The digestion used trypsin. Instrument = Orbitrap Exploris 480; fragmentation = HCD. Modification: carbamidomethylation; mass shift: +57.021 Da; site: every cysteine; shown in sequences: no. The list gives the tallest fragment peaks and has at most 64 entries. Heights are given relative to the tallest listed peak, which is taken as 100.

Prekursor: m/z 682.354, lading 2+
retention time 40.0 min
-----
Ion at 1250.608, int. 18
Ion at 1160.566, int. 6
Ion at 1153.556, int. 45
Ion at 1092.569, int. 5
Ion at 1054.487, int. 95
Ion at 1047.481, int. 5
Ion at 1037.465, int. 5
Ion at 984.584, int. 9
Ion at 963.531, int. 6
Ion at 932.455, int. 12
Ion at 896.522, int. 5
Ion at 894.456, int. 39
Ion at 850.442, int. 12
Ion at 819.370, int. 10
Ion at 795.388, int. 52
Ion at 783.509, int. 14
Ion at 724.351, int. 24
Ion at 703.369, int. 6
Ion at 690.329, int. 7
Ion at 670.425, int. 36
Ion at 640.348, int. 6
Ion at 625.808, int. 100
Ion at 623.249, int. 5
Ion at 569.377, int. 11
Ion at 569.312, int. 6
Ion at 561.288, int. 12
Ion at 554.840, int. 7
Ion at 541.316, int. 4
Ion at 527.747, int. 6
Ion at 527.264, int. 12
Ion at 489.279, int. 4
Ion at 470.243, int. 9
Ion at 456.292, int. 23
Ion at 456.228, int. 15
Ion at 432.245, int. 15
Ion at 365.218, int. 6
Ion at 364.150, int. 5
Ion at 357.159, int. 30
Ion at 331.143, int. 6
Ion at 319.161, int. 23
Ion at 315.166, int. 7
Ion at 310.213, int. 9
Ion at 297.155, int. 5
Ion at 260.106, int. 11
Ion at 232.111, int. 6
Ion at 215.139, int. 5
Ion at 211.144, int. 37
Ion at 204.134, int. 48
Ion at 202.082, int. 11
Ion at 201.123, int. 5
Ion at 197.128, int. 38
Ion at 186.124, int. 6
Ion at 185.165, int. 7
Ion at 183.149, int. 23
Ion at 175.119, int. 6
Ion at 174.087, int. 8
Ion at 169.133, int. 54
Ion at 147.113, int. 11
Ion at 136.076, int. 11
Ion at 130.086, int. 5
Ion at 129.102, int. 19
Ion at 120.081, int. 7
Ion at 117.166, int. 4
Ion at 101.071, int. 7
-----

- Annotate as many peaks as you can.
  147.113 (y1 +K), 204.134 (y2 +G), 319.161 (y3 +D), 432.245 (y4 +I), 561.288 (y5 +E), 724.351 (y6 +Y), 795.388 (y7 +A), 894.456 (y8 +V), 1054.487 (y9 +C), 527.747 (y9²⁺), 1153.556 (y10 +V), 1250.608 (y11 +P), 625.808 (y11²⁺), 211.144 (b2 +IP), 310.213 (b3 +V), 470.243 (b4 +C), 569.312 (b5 +V), 640.348 (b6 +A), 932.455 (b8 +YE), 1160.566 (b10 +ID), 129.102 (y1-H2O), 130.086 (y1-NH3), 186.124 (y2-H2O), 1037.465 (y9-NH3), 183.149 (a2), 541.316 (a5), 169.133 (int. PV-CO), 197.128 (int. PV), 232.111 (int. VC-CO), 260.106 (int. VC), 331.143 (int. CVA), 357.159 (int. PVC), 364.150 (int. AYE), 456.228 (int. PVCV), 527.264 (int. PVCVA), 690.329 (int. PVCVAY), 136.076 (immonium Y)

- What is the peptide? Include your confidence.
  IPVCVAYEIDGK
Certainty: probable
Could also be: none in contention

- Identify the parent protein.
  Adenylosuccinate synthetase (purA, D6B9P2, Streptomyces albidoflavus), residues 340 to 351.